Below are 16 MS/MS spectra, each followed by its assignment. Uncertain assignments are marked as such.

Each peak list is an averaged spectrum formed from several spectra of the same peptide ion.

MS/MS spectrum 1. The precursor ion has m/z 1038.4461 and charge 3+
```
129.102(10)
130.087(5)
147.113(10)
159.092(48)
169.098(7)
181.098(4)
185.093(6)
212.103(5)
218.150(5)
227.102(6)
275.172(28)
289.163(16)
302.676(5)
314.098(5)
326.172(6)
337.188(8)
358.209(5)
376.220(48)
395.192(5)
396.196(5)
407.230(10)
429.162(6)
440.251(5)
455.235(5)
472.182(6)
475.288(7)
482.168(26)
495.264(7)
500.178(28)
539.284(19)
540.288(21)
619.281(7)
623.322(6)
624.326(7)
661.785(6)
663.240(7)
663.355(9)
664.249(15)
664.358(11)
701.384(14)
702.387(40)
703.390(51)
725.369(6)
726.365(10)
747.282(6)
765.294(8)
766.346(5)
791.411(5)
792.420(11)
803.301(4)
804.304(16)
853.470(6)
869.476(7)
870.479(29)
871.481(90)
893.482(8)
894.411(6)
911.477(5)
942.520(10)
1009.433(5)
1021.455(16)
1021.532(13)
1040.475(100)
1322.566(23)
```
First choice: E(-18.01)TTDSGM(+15.99)TTNNPTLQTTPTDDQFTNN(+0.98)GGR (0.80) / E(-18.01)TTDSGM(+15.99)TTNNPTLQTTPTDDQFTN(+0.98)NGGR (0.10)
Annotation for the first candidate:
a_2 185.093
y_3 289.163
b_4 429.162
y_6 619.281
y_12++ 661.785
y_7 766.346
y_8 894.411
y_9 1009.433
y_12 1322.566

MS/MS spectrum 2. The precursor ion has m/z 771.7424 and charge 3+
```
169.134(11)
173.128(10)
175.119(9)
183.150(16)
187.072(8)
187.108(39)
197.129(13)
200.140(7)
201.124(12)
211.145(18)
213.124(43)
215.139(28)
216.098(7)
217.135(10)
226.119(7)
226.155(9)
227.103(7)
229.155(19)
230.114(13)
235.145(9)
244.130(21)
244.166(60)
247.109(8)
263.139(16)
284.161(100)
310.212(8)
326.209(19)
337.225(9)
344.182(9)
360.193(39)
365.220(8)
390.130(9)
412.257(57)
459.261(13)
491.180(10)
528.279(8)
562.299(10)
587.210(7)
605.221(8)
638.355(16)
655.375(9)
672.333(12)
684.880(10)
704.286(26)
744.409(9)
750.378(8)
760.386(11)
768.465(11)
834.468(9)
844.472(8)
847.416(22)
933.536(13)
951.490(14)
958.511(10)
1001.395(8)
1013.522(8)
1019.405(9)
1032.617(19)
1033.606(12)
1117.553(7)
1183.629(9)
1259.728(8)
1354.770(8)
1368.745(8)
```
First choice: E(-18.01)YDTNVLKPFQEVLKDPAPK (0.90)
Annotation:
y_2-H2O 226.155
y_2 244.166
a_2 247.109
b_3 390.130
y_4 412.257
b_4 491.180
b_5-H2O 587.210
b_5 605.221
y_6-NH3 638.355
y_6 655.375
y_12++ 684.880
b_6 704.286
y_7 768.465
b_16++ 951.490
y_12 1368.745

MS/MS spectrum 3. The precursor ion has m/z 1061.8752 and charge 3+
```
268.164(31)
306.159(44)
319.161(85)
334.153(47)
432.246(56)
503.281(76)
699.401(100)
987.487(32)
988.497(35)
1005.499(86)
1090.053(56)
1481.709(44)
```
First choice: FWDESVKIPAEEVTVRFEQGHPVALN(+0.98)GK (0.60)
Annotation:
int. PVA 268.164
a_2 306.159
y_3 319.161
b_2 334.153
y_4 432.246
y_5 503.281
y_7 699.401
b_8-H2O 987.487
b_8-H2O isotope 988.497
b_8 1005.499
y_20++ 1090.053

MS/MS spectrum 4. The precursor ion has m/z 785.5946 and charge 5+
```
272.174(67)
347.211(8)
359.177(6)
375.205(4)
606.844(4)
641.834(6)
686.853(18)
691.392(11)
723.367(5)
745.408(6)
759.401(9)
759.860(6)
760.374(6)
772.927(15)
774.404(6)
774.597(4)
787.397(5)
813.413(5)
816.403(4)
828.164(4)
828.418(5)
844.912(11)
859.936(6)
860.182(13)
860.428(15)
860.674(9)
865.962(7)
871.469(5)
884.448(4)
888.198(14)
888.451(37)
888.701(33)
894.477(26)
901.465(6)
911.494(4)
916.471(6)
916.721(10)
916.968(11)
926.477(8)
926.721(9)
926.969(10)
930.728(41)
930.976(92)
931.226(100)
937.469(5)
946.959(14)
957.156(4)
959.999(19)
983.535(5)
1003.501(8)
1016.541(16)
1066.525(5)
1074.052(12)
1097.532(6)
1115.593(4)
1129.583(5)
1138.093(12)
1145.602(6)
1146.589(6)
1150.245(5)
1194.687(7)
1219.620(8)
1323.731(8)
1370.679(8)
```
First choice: GFGLLQLDRDFSHYQDIMGWYNKRPSLWVEPR (0.90)
Annotation:
y_2 272.174
a_4 347.211
b_4 375.205
y_11++ 691.392
y_12++ 772.927
y_19+++ 813.413
b_14-H2O++ 816.403
y_13++ 865.962
y_14++ 894.477
b_16++ 946.959
y_15++ 959.999
y_8 983.535
b_17++ 1003.501
y_16++ 1016.541
y_17++ 1074.052
b_19++ 1097.532
b_10 1115.593
y_18++ 1138.093
y_19++ 1219.620

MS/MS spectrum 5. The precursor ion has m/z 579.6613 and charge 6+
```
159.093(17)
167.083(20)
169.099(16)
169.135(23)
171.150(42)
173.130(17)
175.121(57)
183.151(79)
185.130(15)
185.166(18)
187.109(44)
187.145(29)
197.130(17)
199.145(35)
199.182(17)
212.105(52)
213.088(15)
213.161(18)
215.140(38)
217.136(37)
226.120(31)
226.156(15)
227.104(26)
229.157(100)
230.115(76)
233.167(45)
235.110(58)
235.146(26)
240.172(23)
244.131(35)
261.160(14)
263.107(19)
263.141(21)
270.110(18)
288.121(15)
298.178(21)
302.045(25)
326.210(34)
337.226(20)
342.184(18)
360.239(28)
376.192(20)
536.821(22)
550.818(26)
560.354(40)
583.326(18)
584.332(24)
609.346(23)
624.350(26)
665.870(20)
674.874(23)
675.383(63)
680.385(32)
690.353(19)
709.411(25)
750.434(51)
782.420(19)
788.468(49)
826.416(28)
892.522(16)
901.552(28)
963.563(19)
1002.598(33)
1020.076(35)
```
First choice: FIDVGTGPGLPGIPLSIVRPEAHFTLLDSLGKR (0.90)
Annotation:
y_1 175.121
int. GPG 212.105
a_2 233.167
b_2 261.160
int. PLS 298.178
y_3 360.239
b_3 376.192
y_5 560.354
y_6 675.383
y_18+++ 680.385
b_7 690.353
y_20+++ 750.434
y_7 788.468
b_9-H2O 826.416
y_8 901.552
y_9 1002.598
y_18++ 1020.076

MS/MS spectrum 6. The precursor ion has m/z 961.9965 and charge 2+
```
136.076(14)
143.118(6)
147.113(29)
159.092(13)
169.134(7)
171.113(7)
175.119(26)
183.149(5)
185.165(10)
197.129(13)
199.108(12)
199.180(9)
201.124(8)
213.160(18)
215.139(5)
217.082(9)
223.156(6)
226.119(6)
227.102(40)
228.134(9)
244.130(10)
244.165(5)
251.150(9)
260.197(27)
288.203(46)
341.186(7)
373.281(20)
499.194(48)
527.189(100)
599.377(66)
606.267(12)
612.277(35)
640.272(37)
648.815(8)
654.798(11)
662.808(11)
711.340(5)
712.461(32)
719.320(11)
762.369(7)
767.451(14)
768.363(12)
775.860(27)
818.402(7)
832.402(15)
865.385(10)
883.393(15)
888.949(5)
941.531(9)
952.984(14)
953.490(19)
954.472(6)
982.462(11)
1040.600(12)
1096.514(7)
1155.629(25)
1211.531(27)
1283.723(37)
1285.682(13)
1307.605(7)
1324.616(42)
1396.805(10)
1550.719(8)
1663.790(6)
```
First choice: E(-18.01)YDHIKDVNDLPELLK (0.99)
Annotation:
immonium Y 136.076
y_1 147.113
int. PE-CO 199.108
int. HI-CO 223.156
int. PE 227.102
int. KD 244.130
int. HI 251.150
y_2 260.197
y_3 373.281
a_4 499.194
b_4 527.189
y_5 599.377
b_10++ 606.267
a_5 612.277
b_5 640.272
b_11++ 662.808
b_12++ 711.340
y_6 712.461
b_6 768.363
b_13++ 775.860
b_14++ 832.402
b_7-H2O 865.385
b_7 883.393
b_15++ 888.949
y_8 941.531
parent-H2O++ 952.984
parent-NH3++ 953.490
a_8 954.472
b_8 982.462
y_9 1040.600
b_9 1096.514
y_10 1155.629
b_10 1211.531
y_11 1283.723
b_11 1324.616
y_12 1396.805
b_13 1550.719
b_14 1663.790

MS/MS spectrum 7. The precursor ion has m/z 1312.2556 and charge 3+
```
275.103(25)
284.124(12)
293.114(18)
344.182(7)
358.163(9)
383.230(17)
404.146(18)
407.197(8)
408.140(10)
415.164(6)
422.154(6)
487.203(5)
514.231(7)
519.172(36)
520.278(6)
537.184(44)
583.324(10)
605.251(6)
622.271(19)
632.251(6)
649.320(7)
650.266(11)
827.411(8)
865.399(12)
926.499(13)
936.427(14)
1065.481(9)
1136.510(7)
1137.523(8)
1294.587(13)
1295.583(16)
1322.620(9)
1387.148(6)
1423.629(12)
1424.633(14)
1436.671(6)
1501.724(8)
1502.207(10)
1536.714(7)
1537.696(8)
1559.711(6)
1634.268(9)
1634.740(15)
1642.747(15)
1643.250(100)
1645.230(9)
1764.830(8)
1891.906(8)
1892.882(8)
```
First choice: EYEDIPADMVELANEWHQN(+0.98)LIESAAEASEELMEK (0.85) / EYEDIPADMVELAN(+0.98)EWHQNLIESAAEASEELMEK (0.15)
Annotation for the first candidate:
b_2-H2O 275.103
int. PAD 284.124
b_2 293.114
int. EDI 358.163
b_3-H2O 404.146
y_3 407.197
int. YED 408.140
int. PADM 415.164
b_3 422.154
int. PADMV 514.231
b_4-H2O 519.172
y_4 520.278
b_4 537.184
a_5 622.271
b_5-H2O 632.251
y_5 649.320
b_5 650.266
y_7 865.399
y_8 936.427
y_9 1065.481
y_10 1136.510
y_10 isotope 1137.523
y_12 1294.587
y_12 isotope 1295.583
y_13 1423.629
y_13 isotope 1424.633
y_14 1536.714
y_14 isotope 1537.696
y_29++ 1643.250
y_16 1764.830
y_17 1892.882

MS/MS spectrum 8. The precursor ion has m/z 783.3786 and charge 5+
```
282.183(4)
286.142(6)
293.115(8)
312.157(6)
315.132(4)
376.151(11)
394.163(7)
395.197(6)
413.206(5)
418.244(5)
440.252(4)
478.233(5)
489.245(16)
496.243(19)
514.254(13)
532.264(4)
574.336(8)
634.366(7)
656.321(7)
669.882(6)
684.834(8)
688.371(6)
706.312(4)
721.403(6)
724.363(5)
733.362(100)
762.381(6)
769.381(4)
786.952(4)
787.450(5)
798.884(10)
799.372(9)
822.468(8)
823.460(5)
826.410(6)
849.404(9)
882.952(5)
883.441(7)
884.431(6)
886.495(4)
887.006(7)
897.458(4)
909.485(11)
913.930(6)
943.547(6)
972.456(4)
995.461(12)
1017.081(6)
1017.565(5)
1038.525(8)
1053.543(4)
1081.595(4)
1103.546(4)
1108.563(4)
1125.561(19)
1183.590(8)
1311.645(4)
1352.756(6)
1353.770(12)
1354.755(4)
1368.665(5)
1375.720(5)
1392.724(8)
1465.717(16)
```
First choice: EVTTTPLAADDWKGVEPIYETMPGWSESTFGVKDR (0.90)
Annotation:
int. PLA 282.183
int. GVE 286.142
int. YE 293.115
b_3-H2O 312.157
int. YET-H2O 376.151
int. YET 394.163
b_4-H2O 413.206
y_3 418.244
y_13+++ 489.245
b_5-H2O 514.254
b_5 532.264
y_5 574.336
y_11++ 656.321
y_12++ 684.834
y_6 721.403
y_13-H2O++ 724.363
y_13++ 733.362
y_14++ 798.884
y_15++ 849.404
y_8 909.485
y_16++ 913.930
y_17++ 995.461
y_9 1038.525
y_10 1125.561
y_11 1311.645
y_12 1368.665
y_13 1465.717

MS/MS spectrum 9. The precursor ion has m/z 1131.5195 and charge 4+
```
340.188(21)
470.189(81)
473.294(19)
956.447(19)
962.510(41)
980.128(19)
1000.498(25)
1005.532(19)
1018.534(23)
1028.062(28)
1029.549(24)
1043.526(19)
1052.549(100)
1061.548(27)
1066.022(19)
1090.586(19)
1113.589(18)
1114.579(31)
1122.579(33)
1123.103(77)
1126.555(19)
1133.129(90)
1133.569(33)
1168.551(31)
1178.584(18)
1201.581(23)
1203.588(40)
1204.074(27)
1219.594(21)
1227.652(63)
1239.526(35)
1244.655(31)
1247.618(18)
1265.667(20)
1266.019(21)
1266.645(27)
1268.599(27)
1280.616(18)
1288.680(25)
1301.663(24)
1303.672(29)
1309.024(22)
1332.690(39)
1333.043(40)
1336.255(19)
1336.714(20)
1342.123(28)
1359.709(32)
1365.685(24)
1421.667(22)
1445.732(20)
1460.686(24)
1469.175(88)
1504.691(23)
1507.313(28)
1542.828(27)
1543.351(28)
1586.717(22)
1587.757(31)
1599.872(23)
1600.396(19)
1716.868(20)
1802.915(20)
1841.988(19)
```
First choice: FFHM(+15.99)M(+15.99)LDEGVYLAPSAFEAGFMSVAHSMEDINNTIDAARR (0.60)
Annotation:
y_4 473.294
y_18++ 1000.498
y_19++ 1066.022
y_22++ 1203.588
y_22++ isotope 1204.074
b_10 1239.526
y_35+++ 1266.645
y_27-NH3++ 1460.686
y_27++ 1469.175
y_28++ 1504.691
b_13 1586.717
y_14-H2O 1587.757

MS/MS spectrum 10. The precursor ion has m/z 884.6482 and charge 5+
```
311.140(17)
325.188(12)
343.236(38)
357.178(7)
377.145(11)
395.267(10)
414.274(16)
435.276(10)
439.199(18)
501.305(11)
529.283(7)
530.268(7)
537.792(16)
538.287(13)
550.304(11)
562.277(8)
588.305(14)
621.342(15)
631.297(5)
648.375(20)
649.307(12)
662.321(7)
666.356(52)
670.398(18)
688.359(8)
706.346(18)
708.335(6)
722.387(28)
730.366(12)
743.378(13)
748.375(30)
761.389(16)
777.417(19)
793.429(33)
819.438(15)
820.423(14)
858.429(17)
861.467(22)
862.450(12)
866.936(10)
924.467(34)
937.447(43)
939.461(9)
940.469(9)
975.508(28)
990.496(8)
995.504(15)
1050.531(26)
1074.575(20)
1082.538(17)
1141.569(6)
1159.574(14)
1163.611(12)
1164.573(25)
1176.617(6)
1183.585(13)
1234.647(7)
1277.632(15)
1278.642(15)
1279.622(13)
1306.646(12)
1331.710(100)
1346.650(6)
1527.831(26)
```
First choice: GGHPVNSVLNVTQAEQTFVFDNVYFQPVPALLC(+57.02)EFSAPVK (0.99)
Annotation:
int. YF 311.140
int. QPV 325.188
y_3 343.236
int. FDN 377.145
int. PALL 395.267
y_4 414.274
int. YFQ 439.199
y_5 501.305
b_11-NH3++ 529.283
b_11++ 537.792
b_11++ isotope 538.287
b_6 562.277
b_12++ 588.305
b_7-H2O 631.297
y_6 648.375
b_7 649.307
y_12++ 666.356
b_8-H2O 730.366
b_15-H2O++ 743.378
b_8 748.375
y_7 777.417
y_15-H2O++ 819.438
b_17-NH3++ 858.429
b_9 861.467
b_17++ 866.936
y_8 937.447
b_18++ 940.469
b_10 975.508
y_9 1050.531
b_11 1074.575
y_10 1163.611
y_11 1234.647
y_12 1331.710
y_14 1527.831

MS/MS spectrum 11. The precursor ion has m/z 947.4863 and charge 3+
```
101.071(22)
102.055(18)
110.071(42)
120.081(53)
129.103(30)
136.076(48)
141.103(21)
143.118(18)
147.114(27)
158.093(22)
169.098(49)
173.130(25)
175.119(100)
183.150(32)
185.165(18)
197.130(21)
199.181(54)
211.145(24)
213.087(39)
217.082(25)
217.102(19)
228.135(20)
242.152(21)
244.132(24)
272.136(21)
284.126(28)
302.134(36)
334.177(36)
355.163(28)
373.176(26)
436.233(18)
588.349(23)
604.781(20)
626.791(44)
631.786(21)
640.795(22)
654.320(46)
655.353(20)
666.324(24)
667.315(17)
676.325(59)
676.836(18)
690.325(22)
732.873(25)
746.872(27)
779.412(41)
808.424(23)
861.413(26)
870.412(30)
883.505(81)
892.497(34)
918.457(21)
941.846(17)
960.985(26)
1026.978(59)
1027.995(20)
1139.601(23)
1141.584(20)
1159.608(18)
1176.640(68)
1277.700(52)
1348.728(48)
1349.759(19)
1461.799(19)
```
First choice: ETAALEAVTAPSTVIATGGGIILTEFNR and a potassium ion in place of a proton (+37.956 Da), position not fixed by the fragments (0.90)
Annotation:
a_1 102.055
immonium F 120.081
y_1-NH3 158.093
y_1 175.119
b_2-H2O 213.087
int. GGI 228.135
int. TAA 244.132
y_2-NH3 272.136
b_3-H2O 284.126
b_3 302.134
b_4-H2O 355.163
b_4 373.176
y_3 436.233
y_5 666.324
y_6 779.412
y_7 892.497
y_11-NH3 1159.608
y_11 1176.640
y_12 1277.700
y_13 1348.728
y_14 1461.799

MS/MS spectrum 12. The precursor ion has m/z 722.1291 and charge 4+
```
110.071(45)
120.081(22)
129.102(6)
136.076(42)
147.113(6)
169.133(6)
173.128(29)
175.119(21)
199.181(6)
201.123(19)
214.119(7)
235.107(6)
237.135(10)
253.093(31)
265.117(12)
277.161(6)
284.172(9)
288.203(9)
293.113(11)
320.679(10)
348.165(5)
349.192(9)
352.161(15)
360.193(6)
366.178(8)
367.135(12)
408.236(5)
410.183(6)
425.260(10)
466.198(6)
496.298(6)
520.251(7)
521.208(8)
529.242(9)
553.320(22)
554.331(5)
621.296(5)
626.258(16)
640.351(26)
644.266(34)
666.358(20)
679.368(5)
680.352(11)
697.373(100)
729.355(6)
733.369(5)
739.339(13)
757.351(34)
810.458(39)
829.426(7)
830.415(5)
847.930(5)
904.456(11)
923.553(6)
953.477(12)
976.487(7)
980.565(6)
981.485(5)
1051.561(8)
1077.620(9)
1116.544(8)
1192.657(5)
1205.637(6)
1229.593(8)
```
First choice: EYVHDIPVYLIVHDN(+0.98)PGLLGSGAHLR (0.99)
Annotation:
immonium H 110.071
immonium Y 136.076
y_1 175.119
y_6+++ 214.119
int. VH 237.135
int. HD 253.093
y_5++ 277.161
y_2 288.203
b_2 293.113
y_6++ 320.679
y_7++ 349.192
int. VHD 352.161
int. PVY 360.193
int. HDI 366.178
y_3-NH3 408.236
y_3 425.260
y_4 496.298
b_4 529.242
y_5 553.320
y_5 isotope 554.331
b_5-H2O 626.258
y_6 640.351
b_5 644.266
y_7-H2O 679.368
y_7-NH3 680.352
y_7 697.373
a_6 729.355
b_6-H2O 739.339
b_6 757.351
y_8 810.458
b_25+++ 904.456
y_9 923.553
b_8 953.477
y_10 980.565
y_11 1077.620
b_9 1116.544
y_12 1192.657

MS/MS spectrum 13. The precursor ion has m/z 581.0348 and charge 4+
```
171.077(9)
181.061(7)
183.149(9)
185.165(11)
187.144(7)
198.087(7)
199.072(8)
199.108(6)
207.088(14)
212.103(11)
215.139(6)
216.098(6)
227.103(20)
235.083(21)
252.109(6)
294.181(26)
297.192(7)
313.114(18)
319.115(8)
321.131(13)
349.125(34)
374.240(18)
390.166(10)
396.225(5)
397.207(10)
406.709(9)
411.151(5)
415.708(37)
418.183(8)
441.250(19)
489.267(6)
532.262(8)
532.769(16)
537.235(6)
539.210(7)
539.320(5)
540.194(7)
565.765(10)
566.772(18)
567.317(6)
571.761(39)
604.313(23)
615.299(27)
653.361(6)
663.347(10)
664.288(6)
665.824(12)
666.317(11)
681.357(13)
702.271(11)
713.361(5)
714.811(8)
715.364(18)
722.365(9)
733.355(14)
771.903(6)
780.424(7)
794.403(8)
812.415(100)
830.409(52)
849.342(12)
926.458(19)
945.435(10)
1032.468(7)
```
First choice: GGPLADGIVITPSH(+79.97)NPPEDGGIK (0.99)
Annotation:
b_3 212.103
y_4 374.240
b_5 396.225
int. PLAD 397.207
y_8++ 406.709
y_5 489.267
y_22++++ 566.772
int. PLADGI 567.317
a_8 653.361
b_8-H2O 663.347
y_12++ 664.288
y_19+++ 666.317
b_8 681.357
y_13++ 714.811
y_7 715.364
b_9 780.424
y_8-H2O 794.403
y_8 812.415
y_9 926.458

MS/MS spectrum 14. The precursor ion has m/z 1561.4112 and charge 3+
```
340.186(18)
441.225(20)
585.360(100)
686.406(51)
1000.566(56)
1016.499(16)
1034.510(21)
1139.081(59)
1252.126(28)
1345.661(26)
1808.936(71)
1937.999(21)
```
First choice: EVVNTTYNLWDYGYGAFWPEPGWGAPYYTNAVSQVTPELVK (0.60)
Annotation:
int. PEL 340.186
y_5 585.360
y_6 686.406
y_9 1000.566
b_9-H2O 1016.499
b_9 1034.510
y_21++ 1139.081
y_23++ 1252.126
y_16 1808.936

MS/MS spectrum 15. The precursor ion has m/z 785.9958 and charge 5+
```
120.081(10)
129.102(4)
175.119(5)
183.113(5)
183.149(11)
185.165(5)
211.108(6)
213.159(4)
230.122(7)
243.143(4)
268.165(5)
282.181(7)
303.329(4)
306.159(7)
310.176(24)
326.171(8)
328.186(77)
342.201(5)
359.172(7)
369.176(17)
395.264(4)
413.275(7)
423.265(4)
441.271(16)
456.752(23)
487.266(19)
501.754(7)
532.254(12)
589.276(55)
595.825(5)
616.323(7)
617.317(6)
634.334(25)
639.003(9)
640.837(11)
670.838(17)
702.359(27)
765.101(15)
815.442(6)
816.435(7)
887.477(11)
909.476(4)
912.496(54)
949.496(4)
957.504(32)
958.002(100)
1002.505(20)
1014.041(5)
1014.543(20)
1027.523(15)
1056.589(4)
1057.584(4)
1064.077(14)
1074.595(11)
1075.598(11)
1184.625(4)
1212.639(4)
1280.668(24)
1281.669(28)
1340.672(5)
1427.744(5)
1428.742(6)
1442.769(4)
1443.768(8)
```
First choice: GHHTDIAIIM(+15.99)GLAGNLPDTVDIDSIPGFIQDVNTHGR (0.60)
Annotation:
immonium F 120.081
y_1 175.119
y_12++ 670.838
b_14++ 702.359
y_12 1340.672

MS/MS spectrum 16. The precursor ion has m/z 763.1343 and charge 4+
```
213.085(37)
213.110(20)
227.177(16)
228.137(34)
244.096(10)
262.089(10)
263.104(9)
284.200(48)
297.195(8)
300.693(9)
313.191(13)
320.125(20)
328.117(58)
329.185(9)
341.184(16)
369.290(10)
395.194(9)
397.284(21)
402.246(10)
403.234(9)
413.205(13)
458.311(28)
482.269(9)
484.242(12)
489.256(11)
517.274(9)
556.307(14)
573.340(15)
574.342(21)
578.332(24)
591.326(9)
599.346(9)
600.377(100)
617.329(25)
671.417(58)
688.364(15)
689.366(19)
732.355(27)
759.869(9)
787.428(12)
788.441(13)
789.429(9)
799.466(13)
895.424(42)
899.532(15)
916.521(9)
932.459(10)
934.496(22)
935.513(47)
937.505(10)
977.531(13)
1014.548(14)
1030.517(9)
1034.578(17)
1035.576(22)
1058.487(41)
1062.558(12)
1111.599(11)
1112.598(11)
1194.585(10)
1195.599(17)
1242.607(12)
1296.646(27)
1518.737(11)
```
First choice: FDGLN(+0.98)EAEFPGTVHVAGPVPDDIAPGSVLK (0.60)
Annotation:
int. VAG 228.137
b_2 263.104
y_6++ 300.693
b_3 320.125
int. PDD 328.117
int. PGSV 341.184
y_11++ 556.307
int. PGTVHV 591.326
y_6 600.377
y_7 671.417
y_9 899.532
y_10 1014.548
y_11 1111.599
y_11 isotope 1112.598

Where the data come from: In terms of species, the sample is from Escherichia coli. The technique used to fragment the peptides was HCD.